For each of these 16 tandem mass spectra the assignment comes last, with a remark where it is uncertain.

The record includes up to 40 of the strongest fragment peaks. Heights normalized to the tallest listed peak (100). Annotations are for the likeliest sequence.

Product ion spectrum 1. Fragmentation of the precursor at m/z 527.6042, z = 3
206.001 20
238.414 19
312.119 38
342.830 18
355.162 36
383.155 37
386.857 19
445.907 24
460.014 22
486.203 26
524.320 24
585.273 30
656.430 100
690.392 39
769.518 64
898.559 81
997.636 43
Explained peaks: 486.203 [b5-H3PO4+], 585.273 [b6-H3PO4+], 656.430 [y5+], 769.518 [y6+], 898.559 [y7+], 997.636 [y8+]
Peptide: MS[Phospho]VDAVEIETLR[Label:13C(6)]K[Label:2H(4)] [0.90]
Mods: phosphorylation on S2, a heavy SILAC label on R12 and a SILAC label on K13
Bonds covered: 4 of 12
Species: Homo sapiens
Stretches of unproven order: M1-A5, E9-K13

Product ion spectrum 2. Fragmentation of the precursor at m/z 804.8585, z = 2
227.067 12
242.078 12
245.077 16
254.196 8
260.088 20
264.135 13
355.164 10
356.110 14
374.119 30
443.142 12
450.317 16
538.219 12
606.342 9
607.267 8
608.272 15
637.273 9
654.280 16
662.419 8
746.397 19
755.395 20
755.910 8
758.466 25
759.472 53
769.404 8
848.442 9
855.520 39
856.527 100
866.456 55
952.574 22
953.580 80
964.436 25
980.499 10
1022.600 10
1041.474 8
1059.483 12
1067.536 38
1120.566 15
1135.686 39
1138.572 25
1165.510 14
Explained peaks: 242.078 [b3-H2O+], 260.088 [b3+], 355.164 [b4-H2O+], 606.342 [y6-H3PO4+], 769.404 [y7-H3PO4+], 866.456 [y8-H3PO4+], 964.436 [y8+], 980.499 [y9-H3PO4+], 1067.536 [y10-H3PO4+], 1138.572 [y11-H3PO4+], 1165.510 [y10+]
Peptide: DGSLASNPYS[Phospho]GDLTK[Label:2H(4)] [0.65] or DGSLASNPYSGDLT[Phospho]K[Label:2H(4)] [0.35]
Too few site-determining ions to place the modification firmly.
Species: Homo sapiens

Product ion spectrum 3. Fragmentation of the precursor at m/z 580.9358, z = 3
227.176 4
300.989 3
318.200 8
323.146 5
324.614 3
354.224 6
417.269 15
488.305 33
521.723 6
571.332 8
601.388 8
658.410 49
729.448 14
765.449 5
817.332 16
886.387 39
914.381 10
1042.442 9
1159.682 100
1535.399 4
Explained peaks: 318.200 [y2+], 323.146 [b3+], 417.269 [y3+], 488.305 [y4+], 521.723 [b10-H3PO4++], 601.388 [y5+], 658.410 [y6+], 729.448 [y7+], 817.332 [b7-H3PO4+], 914.381 [b8-H3PO4+], 1042.442 [b10-H3PO4+]
Peptide: NAHFDYS[Phospho]PAGLAVHR[Label:13C(6)] [0.99]
Mods: phosphorylation on S7 and a heavy SILAC label on R15
Bonds covered: 7 of 14
Species: Homo sapiens
Stretches of unproven order: N1-H3, F4-P8, H14-R15

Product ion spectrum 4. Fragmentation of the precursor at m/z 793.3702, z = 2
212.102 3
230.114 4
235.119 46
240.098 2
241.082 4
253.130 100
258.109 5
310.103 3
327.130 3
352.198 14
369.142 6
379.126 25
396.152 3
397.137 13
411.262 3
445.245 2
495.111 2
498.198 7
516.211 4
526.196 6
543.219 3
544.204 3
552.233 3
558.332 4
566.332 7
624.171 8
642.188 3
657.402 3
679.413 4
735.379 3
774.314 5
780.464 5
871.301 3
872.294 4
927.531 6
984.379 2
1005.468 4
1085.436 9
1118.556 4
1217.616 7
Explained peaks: 230.114 [a2+], 235.119 [y2-H2O+], 240.098 [b2-H2O+], 241.082 [b2-NH3+], 253.130 [y2+], 258.109 [b2+], 327.130 [b3-H3PO4+], 352.198 [y3+], 411.262 [int(TIVP)], 495.111 [b4-NH3+], 566.332 [y5+], 642.188 [b5-NH3+], 679.413 [y6+], 780.464 [y7+], 927.531 [y8+]
Peptide: QES[Phospho]SFFTLTIVPH [0.70] or QESS[Phospho]FFTLTIVPH [0.30]
Too few site-determining ions to place the modification firmly.
Species: Homo sapiens

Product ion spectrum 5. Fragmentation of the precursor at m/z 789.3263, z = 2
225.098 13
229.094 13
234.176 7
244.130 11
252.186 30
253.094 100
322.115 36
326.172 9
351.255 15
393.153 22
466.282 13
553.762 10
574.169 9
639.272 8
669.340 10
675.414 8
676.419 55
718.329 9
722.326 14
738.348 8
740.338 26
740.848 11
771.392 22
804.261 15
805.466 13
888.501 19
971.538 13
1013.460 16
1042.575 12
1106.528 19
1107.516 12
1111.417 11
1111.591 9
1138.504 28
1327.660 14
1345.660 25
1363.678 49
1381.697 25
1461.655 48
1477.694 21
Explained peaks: 225.098 [a2+], 234.176 [y2-H2O+], 252.186 [y2+], 253.094 [b2+], 322.115 [b3-H3PO4+], 326.172 [int(PLD)], 351.255 [y3+], 393.153 [b4-H3PO4+], 466.282 [y4+], 574.169 [b5-H2O+], 676.419 [y6+], 740.338 [precursor-H3PO4++], 804.261 [b7-H3PO4+], 805.466 [y7+], 888.501 [y8-H3PO4+]
Peptide: DHS[Phospho]ATT[Phospho]EPLDVTK[Label:2H(4)] [0.70] or DHS[Phospho]AT[Phospho]TEPLDVTK[Label:2H(4)] [0.25]
Too few site-determining ions to place the modification firmly.
Species: Homo sapiens

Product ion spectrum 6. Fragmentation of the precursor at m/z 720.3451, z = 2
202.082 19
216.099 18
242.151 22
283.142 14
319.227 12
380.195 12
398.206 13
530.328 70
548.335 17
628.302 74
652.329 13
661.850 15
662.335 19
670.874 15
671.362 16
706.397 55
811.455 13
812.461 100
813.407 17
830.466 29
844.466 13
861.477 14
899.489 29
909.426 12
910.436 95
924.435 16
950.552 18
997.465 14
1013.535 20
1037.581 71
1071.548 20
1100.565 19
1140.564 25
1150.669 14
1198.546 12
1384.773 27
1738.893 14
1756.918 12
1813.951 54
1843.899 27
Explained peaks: 202.082 [int(SN)], 216.099 [int(GAS)], 242.151 [b3+], 283.142 [int(PGQ)], 319.227 [y3-H3PO4+], 380.195 [int(PGQP)], 530.328 [y5-H3PO4+], 628.302 [y5+], 671.362 [precursor-H3PO4++], 812.461 [y8-H3PO4+], 899.489 [y9-H3PO4+], 910.436 [y8+], 997.465 [y9+], 1013.535 [y10-H3PO4+], 1100.565 [y11-H3PO4+], 1198.546 [y11+]
Peptide: LGASNSPGQPNS[Phospho]VK[Label:2H(4)] [0.99]
Mods: phosphorylation on S12 and a SILAC label on K14
Bonds covered: 4 of 13
Species: Homo sapiens
Stretches of unproven order: L1-A3, S4-N5, P7-Q9, P10-K14

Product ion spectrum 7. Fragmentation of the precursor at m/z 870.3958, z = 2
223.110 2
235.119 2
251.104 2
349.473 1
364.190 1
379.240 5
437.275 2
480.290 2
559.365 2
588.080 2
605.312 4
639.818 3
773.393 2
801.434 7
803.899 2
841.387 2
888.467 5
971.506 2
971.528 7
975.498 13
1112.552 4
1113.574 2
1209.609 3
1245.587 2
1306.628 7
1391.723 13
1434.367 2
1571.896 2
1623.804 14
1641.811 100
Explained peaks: 223.110 [a2+], 251.104 [b2+], 364.190 [b3+], 379.240 [y3+], 480.290 [y4+], 605.312 [y11++], 639.818 [y12-H3PO4++], 801.434 [y7+], 841.387 [b8-H3PO4+], 888.467 [y8+], 975.498 [y9+], 1112.552 [y10+], 1209.609 [y11+], 1391.723 [y13-H3PO4+]
Peptide: SYIS[Phospho]PHSSPSHTPTR[Label:13C(6)] [0.99]
Mods: phosphorylation on S4 and a heavy SILAC label on R15
Bonds covered: 9 of 14
Species: Homo sapiens
Stretches of unproven order: S1-Y2, P9-H11, P13-R15

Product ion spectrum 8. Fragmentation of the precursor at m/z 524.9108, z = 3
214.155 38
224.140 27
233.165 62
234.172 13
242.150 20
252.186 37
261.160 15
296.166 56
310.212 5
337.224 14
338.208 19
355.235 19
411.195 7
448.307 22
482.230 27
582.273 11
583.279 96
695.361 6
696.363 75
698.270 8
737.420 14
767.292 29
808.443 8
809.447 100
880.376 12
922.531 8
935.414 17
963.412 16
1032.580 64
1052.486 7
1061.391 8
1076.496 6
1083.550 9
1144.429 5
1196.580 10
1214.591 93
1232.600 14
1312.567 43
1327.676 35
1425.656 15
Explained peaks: no ion series assigned
Peptide: not identified

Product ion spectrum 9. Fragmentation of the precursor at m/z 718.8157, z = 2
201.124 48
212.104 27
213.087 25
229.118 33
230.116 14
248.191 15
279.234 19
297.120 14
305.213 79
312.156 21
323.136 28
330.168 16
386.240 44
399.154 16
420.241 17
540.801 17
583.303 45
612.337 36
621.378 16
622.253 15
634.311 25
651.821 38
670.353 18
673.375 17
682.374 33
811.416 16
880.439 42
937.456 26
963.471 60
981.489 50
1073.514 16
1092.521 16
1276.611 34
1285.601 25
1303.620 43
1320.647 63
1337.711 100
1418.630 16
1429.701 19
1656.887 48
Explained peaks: 212.104 [b2-H2O+], 213.087 [b2-NH3+], 230.116 [b2+], 248.191 [y2+], 305.213 [y3+], 420.241 [y4+], 583.303 [y5+], 682.374 [y6+], 811.416 [y7+], 880.439 [y8-H3PO4+], 981.489 [y9-H3PO4+]
Peptide: QTQTS[Phospho]EVYDGPK[Label:2H(4)] [0.90] or QTQT[Phospho]SEVYDGPK[Label:2H(4)] [0.05]
Too few site-determining ions to place the modification firmly.
Mods: phosphorylation on S5 and a SILAC label on K12
Bonds covered: 7 of 11
Species: Homo sapiens
Stretches of unproven order: Q1-T2, Q3-S5, P11-K12

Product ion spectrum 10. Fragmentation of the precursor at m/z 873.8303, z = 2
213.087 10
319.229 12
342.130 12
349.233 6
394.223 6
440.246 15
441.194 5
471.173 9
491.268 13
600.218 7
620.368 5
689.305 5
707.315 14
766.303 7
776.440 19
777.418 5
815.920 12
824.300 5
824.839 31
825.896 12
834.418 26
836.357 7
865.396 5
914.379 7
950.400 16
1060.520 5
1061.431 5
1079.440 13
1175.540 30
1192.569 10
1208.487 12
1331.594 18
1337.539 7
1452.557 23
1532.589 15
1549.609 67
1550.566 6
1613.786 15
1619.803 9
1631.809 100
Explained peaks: 342.130 [int(PDE)], 394.223 [y3+], 441.194 [b4+], 471.173 [int(PDEE)], 600.218 [int(PDEEE)], 707.315 [y6-H3PO4+], 824.300 [y13++], 824.839 [precursor-H3PO4++], 836.357 [y7-H3PO4+], 950.400 [y8-H3PO4+], 1079.440 [y9-H3PO4+], 1208.487 [y10-H3PO4+], 1337.539 [y11-H3PO4+], 1452.557 [y12-H3PO4+], 1549.609 [y13-H3PO4+]
Peptide: VPDEEENEES[Phospho]DNEK[Label:2H(4)] [0.99]
Mods: phosphorylation on S10 and a SILAC label on K14
Bonds covered: 3 of 13
Species: Homo sapiens
Stretches of unproven order: P2-E4, E5-D11, N12-K14

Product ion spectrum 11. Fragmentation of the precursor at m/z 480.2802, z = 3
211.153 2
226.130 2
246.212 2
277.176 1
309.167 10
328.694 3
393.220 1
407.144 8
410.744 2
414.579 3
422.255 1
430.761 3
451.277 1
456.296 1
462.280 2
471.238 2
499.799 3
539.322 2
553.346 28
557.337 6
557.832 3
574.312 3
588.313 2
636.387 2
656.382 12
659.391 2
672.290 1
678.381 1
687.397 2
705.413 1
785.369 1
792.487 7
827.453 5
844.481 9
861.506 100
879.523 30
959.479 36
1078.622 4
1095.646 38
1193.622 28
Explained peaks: 246.212 [b2+], 328.694 [y6++], 451.277 [y8-H3PO4++], 462.280 [y4+], 499.799 [y9-H3PO4++], 588.313 [y10-H2O++], 656.382 [y6+], 1095.646 [y10-H3PO4+], 1193.622 [y10+]
Peptide: LK[Label:2H(4)]PPR[Label:13C(6)]T[Phospho]PPPPSR[Label:13C(6)] [0.60]

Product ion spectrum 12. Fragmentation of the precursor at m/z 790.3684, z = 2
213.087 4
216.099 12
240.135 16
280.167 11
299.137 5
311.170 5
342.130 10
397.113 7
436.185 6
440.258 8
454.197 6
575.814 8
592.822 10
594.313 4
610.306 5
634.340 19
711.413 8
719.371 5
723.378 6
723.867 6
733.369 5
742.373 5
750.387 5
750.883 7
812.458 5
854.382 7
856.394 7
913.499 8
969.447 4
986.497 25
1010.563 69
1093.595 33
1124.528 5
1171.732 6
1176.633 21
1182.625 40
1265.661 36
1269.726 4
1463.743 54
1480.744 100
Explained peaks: 440.258 [y4+], 711.413 [y7+], 812.458 [y8+], 1010.563 [y10+], 1093.595 [y11-H3PO4+]
Peptide: ADTTT[Phospho]PTTSAITASR[Label:13C(6)] [0.80]

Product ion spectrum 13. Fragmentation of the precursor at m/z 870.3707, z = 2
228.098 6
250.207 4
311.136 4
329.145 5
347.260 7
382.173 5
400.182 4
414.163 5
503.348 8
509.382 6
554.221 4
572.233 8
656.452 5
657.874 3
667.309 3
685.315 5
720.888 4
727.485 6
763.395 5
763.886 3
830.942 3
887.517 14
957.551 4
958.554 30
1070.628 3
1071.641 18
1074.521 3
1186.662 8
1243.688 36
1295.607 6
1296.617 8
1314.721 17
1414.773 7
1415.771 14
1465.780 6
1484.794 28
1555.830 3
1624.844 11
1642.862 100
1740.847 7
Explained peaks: 250.207 [y2+], 503.348 [y5+], 1074.521 [y10-H3PO4+]
Peptide: VLS[Phospho]STS[Phospho]EEDEPGVVK[Label:2H(4)] [0.15] or VLSS[Phospho]TS[Phospho]EEDEPGVVK[Label:2H(4)] [0.10] or VLSST[Phospho]S[Phospho]EEDEPGVVK[Label:2H(4)] [0.05]
Too few site-determining ions to place the modification firmly.

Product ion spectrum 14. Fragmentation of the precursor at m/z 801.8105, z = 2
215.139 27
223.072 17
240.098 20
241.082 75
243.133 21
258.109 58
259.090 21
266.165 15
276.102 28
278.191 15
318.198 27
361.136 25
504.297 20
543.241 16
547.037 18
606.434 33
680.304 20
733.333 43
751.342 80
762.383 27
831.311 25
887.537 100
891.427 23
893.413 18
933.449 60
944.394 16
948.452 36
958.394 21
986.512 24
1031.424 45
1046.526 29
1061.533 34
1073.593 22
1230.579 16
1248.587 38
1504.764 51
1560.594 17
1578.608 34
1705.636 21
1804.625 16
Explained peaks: 266.165 [y2+], 361.136 [b4+], 543.241 [b6-H3PO4+], 680.304 [y6-H3PO4+], 751.342 [y7-H3PO4+], 831.311 [y7-H2O+], 944.394 [y8-H2O+], 1031.424 [y9-H3PO4+]
Peptide: ASSDLS[Phospho]IASS[Phospho]EEDK[Label:2H(4)] [0.60] or ASSDLS[Phospho]IAS[Phospho]SEEDK[Label:2H(4)] [0.30]
Too few site-determining ions to place the modification firmly.
Species: Homo sapiens

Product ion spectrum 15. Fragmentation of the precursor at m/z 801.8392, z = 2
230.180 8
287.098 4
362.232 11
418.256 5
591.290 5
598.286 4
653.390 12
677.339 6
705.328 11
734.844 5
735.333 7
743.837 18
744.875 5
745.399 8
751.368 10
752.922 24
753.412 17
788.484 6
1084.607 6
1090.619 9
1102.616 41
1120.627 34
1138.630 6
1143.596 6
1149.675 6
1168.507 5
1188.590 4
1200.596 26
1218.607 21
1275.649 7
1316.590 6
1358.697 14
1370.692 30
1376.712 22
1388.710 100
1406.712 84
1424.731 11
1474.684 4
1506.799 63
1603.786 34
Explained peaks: 287.098 [b3+], 598.286 [b6+], 653.390 [y6-H3PO4+], 751.368 [y6+], 1168.507 [b11+], 1218.607 [y11-H3PO4+], 1316.590 [y11+]
Peptide: GNDPLTSS[Phospho]PGR[Label:13C(6)]SS[Phospho]R[Label:13C(6)] [0.30] or GNDPLTSS[Phospho]PGR[Label:13C(6)]S[Phospho]SR[Label:13C(6)] [0.25] or GNDPLTS[Phospho]SPGR[Label:13C(6)]SS[Phospho]R[Label:13C(6)] [0.10] or GNDPLTS[Phospho]SPGR[Label:13C(6)]S[Phospho]SR[Label:13C(6)] [0.10]
Too few site-determining ions to place the modification firmly.

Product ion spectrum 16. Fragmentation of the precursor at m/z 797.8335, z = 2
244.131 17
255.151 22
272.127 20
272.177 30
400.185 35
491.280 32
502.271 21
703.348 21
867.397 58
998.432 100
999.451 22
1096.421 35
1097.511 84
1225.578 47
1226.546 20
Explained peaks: 244.131 [a3+], 272.127 [b3+], 400.185 [b5+], 867.397 [y7-H3PO4+], 998.432 [y8-H3PO4+], 1096.421 [y8+], 1097.511 [y9-H3PO4+], 1225.578 [y11-H3PO4+]
Peptide: DGVGAVMDS[Phospho]MELER[Label:13C(6)] [0.90]
Mods: phosphorylation on S9 and a heavy SILAC label on R14
Bonds covered: 3 of 13
Species: Homo sapiens
Stretches of unproven order: D1-V3, G4-A5, M7-R14

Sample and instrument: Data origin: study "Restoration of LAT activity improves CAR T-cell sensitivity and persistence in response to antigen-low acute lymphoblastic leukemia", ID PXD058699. The analysed material came from Homo sapiens. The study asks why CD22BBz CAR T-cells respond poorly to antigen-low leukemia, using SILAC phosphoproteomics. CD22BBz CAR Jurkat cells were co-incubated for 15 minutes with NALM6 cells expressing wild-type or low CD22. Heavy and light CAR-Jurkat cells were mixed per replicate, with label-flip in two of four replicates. The proteins underwent trypsin digestion. Recorded on Q Exactive HF-X. Fragments with a clear isotope pattern were recalculated as singly charged ions.